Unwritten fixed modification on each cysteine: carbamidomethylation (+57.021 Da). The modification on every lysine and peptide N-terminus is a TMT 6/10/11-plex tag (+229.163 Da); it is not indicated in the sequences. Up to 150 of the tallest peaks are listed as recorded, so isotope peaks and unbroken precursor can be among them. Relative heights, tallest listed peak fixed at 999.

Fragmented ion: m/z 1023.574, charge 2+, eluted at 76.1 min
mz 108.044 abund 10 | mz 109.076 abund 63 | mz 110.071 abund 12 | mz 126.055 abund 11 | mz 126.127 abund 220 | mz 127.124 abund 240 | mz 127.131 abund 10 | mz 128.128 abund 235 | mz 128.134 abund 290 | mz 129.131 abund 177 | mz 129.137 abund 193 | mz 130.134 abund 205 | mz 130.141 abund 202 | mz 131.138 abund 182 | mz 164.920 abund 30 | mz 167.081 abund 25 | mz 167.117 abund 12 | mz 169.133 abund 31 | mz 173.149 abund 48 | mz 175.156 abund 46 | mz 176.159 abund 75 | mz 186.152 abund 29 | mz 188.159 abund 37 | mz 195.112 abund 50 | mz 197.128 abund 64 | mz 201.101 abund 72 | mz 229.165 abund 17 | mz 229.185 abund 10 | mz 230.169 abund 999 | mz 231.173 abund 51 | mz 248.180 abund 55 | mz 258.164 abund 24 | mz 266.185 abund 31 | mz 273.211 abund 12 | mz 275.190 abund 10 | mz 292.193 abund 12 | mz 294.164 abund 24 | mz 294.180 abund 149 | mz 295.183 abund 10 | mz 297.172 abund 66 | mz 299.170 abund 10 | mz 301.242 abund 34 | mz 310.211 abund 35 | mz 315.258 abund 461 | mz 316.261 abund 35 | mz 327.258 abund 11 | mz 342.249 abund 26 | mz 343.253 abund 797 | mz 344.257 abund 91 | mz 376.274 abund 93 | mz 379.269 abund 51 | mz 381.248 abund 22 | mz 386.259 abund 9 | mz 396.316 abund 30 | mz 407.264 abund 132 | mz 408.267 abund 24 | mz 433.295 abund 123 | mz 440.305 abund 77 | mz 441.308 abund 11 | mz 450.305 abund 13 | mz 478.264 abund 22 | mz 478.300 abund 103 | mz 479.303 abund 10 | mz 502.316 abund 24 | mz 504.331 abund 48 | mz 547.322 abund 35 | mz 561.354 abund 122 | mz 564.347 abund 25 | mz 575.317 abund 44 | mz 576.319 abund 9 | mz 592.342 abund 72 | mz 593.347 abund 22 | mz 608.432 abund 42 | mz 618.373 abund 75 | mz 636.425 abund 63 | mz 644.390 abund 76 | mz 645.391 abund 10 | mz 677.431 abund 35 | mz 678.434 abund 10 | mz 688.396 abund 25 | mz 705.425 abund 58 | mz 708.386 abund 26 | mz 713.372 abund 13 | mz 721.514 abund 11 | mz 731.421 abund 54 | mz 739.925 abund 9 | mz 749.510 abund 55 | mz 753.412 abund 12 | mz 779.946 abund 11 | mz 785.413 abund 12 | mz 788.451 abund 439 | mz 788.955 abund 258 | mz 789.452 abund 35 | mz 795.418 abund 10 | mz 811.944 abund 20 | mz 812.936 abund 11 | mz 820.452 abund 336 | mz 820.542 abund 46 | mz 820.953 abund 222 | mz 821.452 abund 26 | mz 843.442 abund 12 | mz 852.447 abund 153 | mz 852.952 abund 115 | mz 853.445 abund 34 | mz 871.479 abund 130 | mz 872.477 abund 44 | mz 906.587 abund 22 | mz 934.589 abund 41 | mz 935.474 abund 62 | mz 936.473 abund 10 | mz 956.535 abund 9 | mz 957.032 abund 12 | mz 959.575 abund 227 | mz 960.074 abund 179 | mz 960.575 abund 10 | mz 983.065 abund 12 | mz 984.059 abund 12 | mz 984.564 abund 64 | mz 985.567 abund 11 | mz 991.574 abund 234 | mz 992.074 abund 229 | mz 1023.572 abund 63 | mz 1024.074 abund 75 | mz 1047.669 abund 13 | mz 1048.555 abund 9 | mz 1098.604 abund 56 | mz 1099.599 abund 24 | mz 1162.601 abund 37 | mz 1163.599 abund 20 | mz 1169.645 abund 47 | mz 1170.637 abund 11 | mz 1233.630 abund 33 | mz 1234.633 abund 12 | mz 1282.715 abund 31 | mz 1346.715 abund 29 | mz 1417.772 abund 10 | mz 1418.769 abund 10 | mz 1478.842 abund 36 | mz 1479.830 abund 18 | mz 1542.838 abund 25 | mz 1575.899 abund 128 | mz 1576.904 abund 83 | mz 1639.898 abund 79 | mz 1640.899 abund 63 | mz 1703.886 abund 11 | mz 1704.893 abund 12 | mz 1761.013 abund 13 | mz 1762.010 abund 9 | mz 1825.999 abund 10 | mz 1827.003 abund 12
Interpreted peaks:
126.127: tag reporter
127.124: tag reporter
127.131: tag reporter
128.128: tag reporter
128.134: tag reporter
129.131: tag reporter
129.137: tag reporter
130.134: tag reporter
130.141: tag reporter
131.138: tag reporter
230.169: intact tag
231.173: intact tag 13C
294.180: int. PPV
295.183: int. PPV 13C
299.170: int. LAN
310.211: int. PVL
315.258: a1
316.261: a1 13C
343.253: b1
344.257: b1 13C
376.274: y1
381.248: int. PVLA
407.264: int. PPVL
408.267: int. PPVL 13C
433.295: y2
440.305: b2
441.308: b2 13C
478.300: int. PPVLA
479.303: int. PPVLA 13C
504.331: y3
561.354: y4
592.342: int. PPVLAN
593.347: int. PPVLAN 13C
608.432: a4
636.425: b4
644.390: y5-CH4SO
645.391: y5-CH4SO 13C
708.386: y5
721.514: a5
731.421: y6-CH4SO
749.510: b5
795.418: y6
820.542: b6
843.442: y15-H2O^2
852.447: y7
853.445: y7 13C
934.589: b7
935.474: y8-CH4SO
936.473: y8-CH4SO 13C
991.574: precursor-CH4SO^2
992.074: precursor-CH4SO^2 13C
1023.572: precursor^2
1024.074: precursor^2 13C
1047.669: b8
1048.555: y9-CH4SO
1162.601: y10-CH4SO
1163.599: y10-CH4SO 13C
1542.838: y14-CH4SO
1639.898: y15-CH4SO
1640.899: y15-CH4SO 13C
1703.886: y15
1704.893: y15 13C
Interpretation: LPPVLANLM[Oxidation]GSM[Oxidation]GAGK, probability 0.99
Protein: Serine/threonine-protein phosphatase 1 regulatory subunit 10 (Ppp1r10, Q80W00)
Taxon: Mus musculus
Precursor neutral mass: 2045.133 Da
Residues the ladder does not order: P3-V4

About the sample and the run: The origin of the sample is Mus musculus. Experimental condition: material: CD4+ T cell blasts; extract: streptavidin affinity purification; mixed: p110δ-AviTag vs control pull-down, unstimulated vs TCR-stimulated. Proteolytic enzyme: trypsin. Tandem mass spectra were obtained on Q Exactive Plus by means of HCD fragmentation.